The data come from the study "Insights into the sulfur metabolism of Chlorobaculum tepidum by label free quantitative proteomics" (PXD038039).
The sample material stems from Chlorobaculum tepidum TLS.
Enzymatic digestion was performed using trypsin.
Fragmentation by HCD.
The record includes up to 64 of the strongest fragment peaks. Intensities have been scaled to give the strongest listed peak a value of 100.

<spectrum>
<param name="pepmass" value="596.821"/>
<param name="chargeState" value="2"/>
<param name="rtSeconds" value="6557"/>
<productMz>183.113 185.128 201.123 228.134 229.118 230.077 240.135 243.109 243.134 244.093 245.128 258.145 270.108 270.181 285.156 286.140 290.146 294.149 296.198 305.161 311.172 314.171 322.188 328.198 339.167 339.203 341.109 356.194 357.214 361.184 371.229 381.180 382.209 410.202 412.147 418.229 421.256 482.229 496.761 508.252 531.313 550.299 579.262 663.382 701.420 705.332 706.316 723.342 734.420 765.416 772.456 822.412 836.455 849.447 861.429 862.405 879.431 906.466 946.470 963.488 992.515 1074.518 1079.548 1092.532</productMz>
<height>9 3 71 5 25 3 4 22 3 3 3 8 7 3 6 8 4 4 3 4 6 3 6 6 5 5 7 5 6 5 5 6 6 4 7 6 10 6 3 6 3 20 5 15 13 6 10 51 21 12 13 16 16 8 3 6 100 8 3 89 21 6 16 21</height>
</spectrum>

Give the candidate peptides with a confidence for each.
LSIGVQSFADR - very high, 99%

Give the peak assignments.
183.113,b2-H2O
201.123,b2
228.134,internal VQ
240.135,internal SIG-H2O
258.145,internal SIG
270.181,internal IGV
285.156,internal GVQ
290.146,y2
296.198,b3-H2O
357.214,internal SIGV
361.184,y3
371.229,b4
496.761,y9 2+
508.252,y4
705.332,y6-H2O
706.316,y6-NH3
723.342,y6
822.412,y7
861.429,y8-H2O
862.405,y8-NH3
879.431,y8
992.515,y9
1079.548,y10
Probably co-isolated: VEGGDALEVFR (2+), giving b2 229.118, b3 286.140, y2 322.188, y3 421.256, y4 550.299, y5 663.382, y6 734.420, y7 849.447, y8 906.466, y9 963.488, y10 1092.532